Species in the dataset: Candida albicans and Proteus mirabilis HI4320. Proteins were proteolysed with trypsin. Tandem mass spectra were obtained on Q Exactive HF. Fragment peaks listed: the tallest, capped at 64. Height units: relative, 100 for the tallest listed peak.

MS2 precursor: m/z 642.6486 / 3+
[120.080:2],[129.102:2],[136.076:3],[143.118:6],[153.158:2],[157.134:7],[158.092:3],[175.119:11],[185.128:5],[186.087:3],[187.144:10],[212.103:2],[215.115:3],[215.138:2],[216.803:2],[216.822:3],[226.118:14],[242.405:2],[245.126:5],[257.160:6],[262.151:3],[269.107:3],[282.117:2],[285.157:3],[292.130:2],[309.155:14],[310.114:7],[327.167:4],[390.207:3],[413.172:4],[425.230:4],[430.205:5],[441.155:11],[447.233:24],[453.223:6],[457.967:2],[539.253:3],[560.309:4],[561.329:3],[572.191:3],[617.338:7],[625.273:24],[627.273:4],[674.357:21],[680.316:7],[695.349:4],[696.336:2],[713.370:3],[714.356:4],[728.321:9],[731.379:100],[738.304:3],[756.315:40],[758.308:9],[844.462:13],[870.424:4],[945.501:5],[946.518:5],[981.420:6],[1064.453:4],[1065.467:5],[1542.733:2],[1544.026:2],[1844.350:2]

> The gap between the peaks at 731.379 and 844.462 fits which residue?
Between the peaks lies a gap of 113.083, matching leucine or isoleucine (L/I), for which the residue mass is 113.084.

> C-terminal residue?
R (arginine).

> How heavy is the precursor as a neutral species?
Subtract 1.00728 from the m/z and multiply the result by 3: 1924.924 Da.

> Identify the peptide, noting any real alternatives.
ALMHGDMPQTIGGGIGQSR, very strong, 99%

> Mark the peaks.
157.13 a2 | 158.09 y1-NH3 | 175.12 y1 | 185.13 b2 | 186.09 internal GQ | 187.14 internal TI-CO | 215.12 y4-H2O^2 | 215.14 internal TI | 226.12 internal PQ | 245.13 y2-NH3 | 262.15 y2 | 269.11 internal MH | 285.16 internal IGGG | 309.16 internal PQT-H2O | 310.11 internal HGD | 327.17 internal PQT | 390.21 y3 | 425.23 a4 | 430.21 y4-NH3 | 441.16 internal MHGD | 447.23 y4 | 453.22 b4 | 560.31 y5 | 617.34 y6 | 625.27 b6 | 674.36 y7 | 713.37 y8-H2O | 714.36 y8-NH3 | 728.32 a7 | 731.38 y8 | 738.30 b7-H2O | 756.32 b7 | 844.46 y9 | 945.50 y10 | 981.42 b9 | 1064.45 b10-H2O | 1065.47 b10-NH3

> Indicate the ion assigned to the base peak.
m/z 731.379 is assigned as y8, that is, the last 8 residues (GGGIGQSR), charge 1+.

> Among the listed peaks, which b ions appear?
b2, b4, b6, b7 and b9.

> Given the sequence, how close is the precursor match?
Calculated m/z 642.6489 implies an error of -0.4 ppm.